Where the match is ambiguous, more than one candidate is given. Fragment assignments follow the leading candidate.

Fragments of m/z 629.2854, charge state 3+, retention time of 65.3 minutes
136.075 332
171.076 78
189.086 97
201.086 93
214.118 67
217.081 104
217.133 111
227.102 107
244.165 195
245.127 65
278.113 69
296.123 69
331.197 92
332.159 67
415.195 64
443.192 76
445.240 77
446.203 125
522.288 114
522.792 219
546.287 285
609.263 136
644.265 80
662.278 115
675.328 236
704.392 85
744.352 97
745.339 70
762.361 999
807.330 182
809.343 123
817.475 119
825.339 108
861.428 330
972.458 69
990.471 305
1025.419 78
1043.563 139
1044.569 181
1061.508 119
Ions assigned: y2 = 244.165; y3 = 331.197; y4 = 445.240; y5 = 546.287; y6 = 675.328; y7 = 762.361; y8 = 861.428; y9 = 990.471; y10 = 1061.508; b2 = 217.081; b6 = 662.278; b7 = 825.339; b9 = 1025.419; y4-18^2 = 214.118; y7-18 = 744.352; y7-17 = 745.339; y9-18 = 972.458; b3-18 = 296.123; b4-18 = 443.192; b6-18 = 644.265; b7-18 = 807.330; a2 = 189.086; int(AE) = 201.086; int(PF-28) = 217.133; int(PF) = 245.127; int(NY) = 278.113; int(SPF) = 332.159; int(PFSN) = 446.203; int(PFSNY) = 609.263; imm(Y) = 136.075
Candidates:
#1 ESPFSNYAEVSETNSPK (confidence 99%)
PTMs: none; Elemental formula: C81H120N20O32; Monoisotopic mass: 1884.8378 Da; Precursor error: -1.8 ppm; Matched intensity: 80%; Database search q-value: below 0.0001; Observed mass: 1884.834 Da

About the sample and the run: Sample source (organism): Arabidopsis thaliana. The study asks how light and the E3 ligase COP1 control intron retention and nuclear detainment of intron-retained transcripts through the spliceosome during Arabidopsis seedling photomorphogenesis. For this proteomics part, tagged dominant cop1-6 suppressor proteins (DCS1–DCS6) were immunoprecipitated from overexpression lines, and co-purified proteins were identified to define the DCS interactomes and their links to the spliceosome. Experimental condition: genotype: DCS2 overexpression (YFP tag); treatment: immunoprecipitation bait DCS2 (YFP tag). For digestion, trypsin was used. Spectra from Orbitrap Fusion, fragmentation method HCD.